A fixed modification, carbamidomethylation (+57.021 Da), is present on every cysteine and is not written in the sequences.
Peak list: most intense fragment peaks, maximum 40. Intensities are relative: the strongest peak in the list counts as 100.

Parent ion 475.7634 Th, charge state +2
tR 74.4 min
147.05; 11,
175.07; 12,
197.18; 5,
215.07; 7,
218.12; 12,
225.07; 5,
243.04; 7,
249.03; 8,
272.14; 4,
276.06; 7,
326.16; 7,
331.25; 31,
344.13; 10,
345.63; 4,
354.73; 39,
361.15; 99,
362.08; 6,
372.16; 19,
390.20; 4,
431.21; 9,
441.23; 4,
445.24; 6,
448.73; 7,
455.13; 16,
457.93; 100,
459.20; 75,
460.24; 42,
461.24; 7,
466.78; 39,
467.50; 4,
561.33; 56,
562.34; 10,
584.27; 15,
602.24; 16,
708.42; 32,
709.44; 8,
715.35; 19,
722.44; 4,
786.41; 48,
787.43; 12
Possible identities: {"ELFTELAK": "very high"}
Formula: C44H71N9O14
Explained intensity: 52%
Cleavages seen: 6 of 7
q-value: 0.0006
Organism: Thermaerobacillus caldiproteolyticus
Residues the ladder does not order: E1-L2
Fragment annotation: y1 +K = 147.05; y2 +A = 218.12; y3 +L = 331.25; y4 +E = 460.24; y5 +T = 561.33; y6 +F = 708.42; y6++ = 354.73; b2 +EL = 243.04; b3 +F = 390.20; y5-H2O++ = 272.14; b2-H2O = 225.07; b3-H2O = 372.16; b5-H2O = 602.24; b6-H2O = 715.35; b7-H2O = 786.41; a2 = 215.07; p-H2O++ = 466.78; y4 iso1 = 461.24; y5 iso1 = 562.34; y6 iso1 = 709.44; b7-H2O iso1 = 787.43

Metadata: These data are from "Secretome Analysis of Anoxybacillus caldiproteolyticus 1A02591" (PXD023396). Source organism: Thermaerobacillus caldiproteolyticus. The sample: strain: 1A02591; material: culture supernatant (secretome); medium: casein medium (0.3% casein, 0.2% yeast extract, artificial seawater, pH 7.5); time: 12 h growth at 55°C; extract: TCA/acetone precipitated proteins, trypsin digest; genome: JAEILW000000000. Proteins were subjected to digestion with trypsin. Precursors were fragmented using CID; instrument: LTQ Orbitrap Elite. The fragment scans are low resolution (about ±0.5 m/z).